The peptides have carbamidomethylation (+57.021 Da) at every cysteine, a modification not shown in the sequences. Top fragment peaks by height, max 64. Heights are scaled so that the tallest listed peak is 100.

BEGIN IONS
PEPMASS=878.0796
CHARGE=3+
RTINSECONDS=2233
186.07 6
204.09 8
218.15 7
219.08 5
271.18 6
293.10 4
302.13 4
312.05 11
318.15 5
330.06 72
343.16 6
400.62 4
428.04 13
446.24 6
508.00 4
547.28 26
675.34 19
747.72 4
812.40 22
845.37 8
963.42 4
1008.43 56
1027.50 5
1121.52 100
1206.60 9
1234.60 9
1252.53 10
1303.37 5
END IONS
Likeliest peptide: LSDEERDYIIGGQESQHQTNNAK (confidence 0.90)
Precursor error: +0.3 ppm | Bonds covered: 10 of 22 | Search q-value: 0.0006 | Observed mass: 2631.217 Da
Marked peaks:
218.15: y2
446.24: y4
547.28: y5
675.34: y6
812.40: y7
845.37: b7
1008.43: b8
1027.50: y9
1121.52: b9
1206.60: a10
1234.60: b10

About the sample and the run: Protease: trypsin.